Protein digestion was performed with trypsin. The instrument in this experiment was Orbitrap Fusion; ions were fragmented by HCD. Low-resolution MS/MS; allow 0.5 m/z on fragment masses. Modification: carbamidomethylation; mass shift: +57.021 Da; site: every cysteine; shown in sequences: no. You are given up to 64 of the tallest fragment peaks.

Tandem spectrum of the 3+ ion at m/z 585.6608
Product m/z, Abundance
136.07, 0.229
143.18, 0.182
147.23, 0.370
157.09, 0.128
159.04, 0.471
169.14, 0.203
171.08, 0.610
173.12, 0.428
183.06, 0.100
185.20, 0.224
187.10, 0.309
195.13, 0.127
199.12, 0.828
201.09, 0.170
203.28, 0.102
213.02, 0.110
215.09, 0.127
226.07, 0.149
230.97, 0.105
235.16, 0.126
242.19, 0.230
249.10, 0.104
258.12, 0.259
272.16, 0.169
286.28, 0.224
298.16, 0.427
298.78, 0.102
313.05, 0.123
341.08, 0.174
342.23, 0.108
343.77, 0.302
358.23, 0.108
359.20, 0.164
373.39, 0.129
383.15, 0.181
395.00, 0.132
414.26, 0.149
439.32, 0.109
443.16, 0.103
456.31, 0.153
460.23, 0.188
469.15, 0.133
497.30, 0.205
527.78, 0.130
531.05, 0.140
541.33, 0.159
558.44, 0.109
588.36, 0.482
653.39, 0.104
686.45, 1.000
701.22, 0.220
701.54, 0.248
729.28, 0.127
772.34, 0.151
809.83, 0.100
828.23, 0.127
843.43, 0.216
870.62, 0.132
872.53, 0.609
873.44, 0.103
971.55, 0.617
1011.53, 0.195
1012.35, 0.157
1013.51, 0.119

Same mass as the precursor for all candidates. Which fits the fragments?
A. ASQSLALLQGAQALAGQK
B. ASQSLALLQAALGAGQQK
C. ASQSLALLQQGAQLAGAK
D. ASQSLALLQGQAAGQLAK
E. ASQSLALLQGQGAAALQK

Option B.

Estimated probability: 0.99
Peak assignments: 971.55 y10; 588.36 y6; 159.04 b2; 147.23 y1; 258.12 y2-NH3; 843.43 y9; 460.23 y4; 772.34 y8; 527.78 b11++; 558.44 b6; 653.39 b7-H2O